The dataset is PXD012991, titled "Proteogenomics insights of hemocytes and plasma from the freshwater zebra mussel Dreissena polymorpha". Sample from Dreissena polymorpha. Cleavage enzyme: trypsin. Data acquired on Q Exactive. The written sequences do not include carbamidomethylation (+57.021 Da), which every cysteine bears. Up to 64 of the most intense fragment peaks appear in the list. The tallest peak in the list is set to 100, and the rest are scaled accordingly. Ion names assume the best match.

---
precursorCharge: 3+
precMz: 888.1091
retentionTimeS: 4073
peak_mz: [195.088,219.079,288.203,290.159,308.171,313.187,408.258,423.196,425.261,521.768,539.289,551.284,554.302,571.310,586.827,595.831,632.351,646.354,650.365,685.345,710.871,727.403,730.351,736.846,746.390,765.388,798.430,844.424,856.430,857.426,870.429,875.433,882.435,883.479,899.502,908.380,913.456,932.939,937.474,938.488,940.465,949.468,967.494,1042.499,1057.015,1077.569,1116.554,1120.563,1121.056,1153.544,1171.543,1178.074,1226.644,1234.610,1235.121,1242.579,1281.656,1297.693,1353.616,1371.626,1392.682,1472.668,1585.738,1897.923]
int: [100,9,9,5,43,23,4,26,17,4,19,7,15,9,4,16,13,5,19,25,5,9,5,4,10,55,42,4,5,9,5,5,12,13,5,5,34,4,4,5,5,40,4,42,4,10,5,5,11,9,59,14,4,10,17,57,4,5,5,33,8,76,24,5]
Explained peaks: -
Shortlist: unidentified